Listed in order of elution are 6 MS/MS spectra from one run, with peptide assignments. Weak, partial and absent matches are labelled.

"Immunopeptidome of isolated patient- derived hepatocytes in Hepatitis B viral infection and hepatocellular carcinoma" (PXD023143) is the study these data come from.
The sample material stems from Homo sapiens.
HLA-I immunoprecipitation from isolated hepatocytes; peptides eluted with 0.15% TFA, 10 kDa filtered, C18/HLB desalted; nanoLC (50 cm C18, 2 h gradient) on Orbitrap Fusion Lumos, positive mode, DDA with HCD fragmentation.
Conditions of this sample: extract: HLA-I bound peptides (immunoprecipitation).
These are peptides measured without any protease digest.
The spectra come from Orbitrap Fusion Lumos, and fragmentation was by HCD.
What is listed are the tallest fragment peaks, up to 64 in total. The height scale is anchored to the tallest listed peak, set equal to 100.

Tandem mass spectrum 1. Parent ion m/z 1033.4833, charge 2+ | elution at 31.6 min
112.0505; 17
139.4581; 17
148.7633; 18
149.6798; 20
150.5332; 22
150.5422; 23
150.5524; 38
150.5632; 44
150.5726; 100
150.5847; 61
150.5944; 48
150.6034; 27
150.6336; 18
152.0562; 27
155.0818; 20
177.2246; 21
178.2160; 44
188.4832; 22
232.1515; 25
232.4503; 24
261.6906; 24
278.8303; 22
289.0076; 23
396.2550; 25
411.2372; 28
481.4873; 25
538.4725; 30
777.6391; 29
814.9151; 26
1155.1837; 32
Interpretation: unassigned

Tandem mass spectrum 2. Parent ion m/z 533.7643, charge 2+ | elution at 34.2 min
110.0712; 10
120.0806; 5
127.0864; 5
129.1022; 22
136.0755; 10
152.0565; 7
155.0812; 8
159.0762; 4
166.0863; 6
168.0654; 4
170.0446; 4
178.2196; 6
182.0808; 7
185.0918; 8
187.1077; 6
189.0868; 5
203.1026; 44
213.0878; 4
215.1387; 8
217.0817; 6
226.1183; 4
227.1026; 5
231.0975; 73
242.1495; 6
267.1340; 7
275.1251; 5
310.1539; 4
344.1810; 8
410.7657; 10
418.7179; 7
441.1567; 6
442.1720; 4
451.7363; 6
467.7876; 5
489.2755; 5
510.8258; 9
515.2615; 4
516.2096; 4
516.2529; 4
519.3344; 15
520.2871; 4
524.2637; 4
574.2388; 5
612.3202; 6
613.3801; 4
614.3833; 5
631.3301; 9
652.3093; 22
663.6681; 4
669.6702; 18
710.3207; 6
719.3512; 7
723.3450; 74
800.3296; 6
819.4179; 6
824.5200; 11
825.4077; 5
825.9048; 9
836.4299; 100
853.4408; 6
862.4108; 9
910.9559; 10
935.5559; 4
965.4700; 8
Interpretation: TEIM(+15.99)SSNRI (confidence 0.80); else something unlisted (confidence 0.20)
Labelled peaks: 489.2755 y4, 723.3450 y6, 836.4299 y7, 418.7179 y7++, 965.4700 y8, 231.0975 b2, 344.1810 b3, 213.0878 b2-H2O, 203.1026 a2

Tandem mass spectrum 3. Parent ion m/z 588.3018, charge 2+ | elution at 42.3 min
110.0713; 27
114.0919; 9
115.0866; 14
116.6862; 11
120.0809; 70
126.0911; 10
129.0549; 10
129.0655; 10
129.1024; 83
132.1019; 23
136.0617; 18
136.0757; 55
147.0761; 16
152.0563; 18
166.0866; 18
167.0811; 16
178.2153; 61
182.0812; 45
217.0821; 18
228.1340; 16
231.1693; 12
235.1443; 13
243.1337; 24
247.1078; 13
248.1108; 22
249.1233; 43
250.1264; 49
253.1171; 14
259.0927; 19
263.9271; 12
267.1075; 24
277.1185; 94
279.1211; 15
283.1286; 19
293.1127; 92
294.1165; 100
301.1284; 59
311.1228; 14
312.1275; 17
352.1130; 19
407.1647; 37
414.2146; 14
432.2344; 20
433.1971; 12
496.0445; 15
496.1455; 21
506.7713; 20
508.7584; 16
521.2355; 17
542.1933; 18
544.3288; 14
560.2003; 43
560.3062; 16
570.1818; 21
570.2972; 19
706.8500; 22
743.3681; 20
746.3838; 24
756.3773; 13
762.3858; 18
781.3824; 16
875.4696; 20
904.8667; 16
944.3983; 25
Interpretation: not identified

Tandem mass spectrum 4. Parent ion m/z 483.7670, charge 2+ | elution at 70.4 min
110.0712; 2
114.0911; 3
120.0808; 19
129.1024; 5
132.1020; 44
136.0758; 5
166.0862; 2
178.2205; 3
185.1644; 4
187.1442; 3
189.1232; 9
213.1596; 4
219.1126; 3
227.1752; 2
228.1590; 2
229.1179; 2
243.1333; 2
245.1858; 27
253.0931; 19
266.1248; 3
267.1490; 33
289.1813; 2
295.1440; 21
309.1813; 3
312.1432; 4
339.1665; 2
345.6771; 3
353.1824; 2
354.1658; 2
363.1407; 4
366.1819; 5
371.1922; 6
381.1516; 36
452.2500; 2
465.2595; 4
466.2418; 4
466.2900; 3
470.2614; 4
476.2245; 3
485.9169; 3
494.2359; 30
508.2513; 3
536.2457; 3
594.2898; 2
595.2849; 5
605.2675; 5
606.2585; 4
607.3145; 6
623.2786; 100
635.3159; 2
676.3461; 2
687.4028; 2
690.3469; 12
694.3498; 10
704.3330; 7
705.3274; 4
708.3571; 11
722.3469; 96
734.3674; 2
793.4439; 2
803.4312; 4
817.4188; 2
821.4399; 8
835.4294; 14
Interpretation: DHQIEVLL (confidence 0.95)
Labelled peaks: 132.1020 y1, 245.1858 y2, 253.0931 b2, 381.1516 b3, 494.2359 b4, 623.2786 b5, 312.1432 b5++, 722.3469 b6, 835.4294 b7, 114.0911 y1-H2O, 227.1752 y2-H2O, 363.1407 b3-H2O, 476.2245 b4-H2O, 605.2675 b5-H2O, 704.3330 b6-H2O, 705.3274 b6-NH3, 817.4188 b7-H2O, 466.2418 a4, 595.2849 a5, 694.3498 a6, 185.1644 internal-VL-CO, 213.1596 internal-VL, 229.1179 internal-EV, 243.1333 internal-IE, 266.1248 internal-HQ, 353.1824 internal-QIE-H2O, 371.1922 internal-QIE, 470.2614 internal-QIEV, 508.2513 internal-HQIE, 110.0712 H immonium

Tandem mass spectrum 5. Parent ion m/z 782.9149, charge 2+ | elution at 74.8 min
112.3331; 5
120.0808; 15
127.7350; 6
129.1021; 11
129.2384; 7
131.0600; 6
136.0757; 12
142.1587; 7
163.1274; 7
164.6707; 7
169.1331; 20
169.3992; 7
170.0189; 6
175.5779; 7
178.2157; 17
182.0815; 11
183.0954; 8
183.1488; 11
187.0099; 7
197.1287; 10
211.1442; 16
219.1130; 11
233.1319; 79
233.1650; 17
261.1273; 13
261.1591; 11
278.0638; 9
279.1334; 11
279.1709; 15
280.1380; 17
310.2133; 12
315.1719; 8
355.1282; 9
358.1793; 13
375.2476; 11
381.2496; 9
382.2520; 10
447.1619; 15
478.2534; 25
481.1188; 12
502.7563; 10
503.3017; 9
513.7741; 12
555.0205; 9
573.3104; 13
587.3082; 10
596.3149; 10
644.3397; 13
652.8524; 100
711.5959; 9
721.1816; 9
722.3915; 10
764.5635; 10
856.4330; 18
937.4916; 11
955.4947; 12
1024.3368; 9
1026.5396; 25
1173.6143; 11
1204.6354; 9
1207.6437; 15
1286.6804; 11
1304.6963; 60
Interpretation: no peptide assigned

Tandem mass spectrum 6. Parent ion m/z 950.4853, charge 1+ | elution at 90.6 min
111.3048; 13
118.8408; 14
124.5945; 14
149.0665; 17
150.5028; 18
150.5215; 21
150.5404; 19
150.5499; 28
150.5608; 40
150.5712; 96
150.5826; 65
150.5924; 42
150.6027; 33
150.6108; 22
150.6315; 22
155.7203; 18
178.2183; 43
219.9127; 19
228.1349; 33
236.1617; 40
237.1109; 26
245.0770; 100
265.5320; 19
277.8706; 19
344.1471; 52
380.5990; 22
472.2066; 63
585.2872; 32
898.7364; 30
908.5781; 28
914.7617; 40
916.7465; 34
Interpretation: DEVQLFSL (confidence 0.90)
Labelled peaks: 245.0770 b2, 344.1471 b3, 472.2066 b4, 585.2872 b5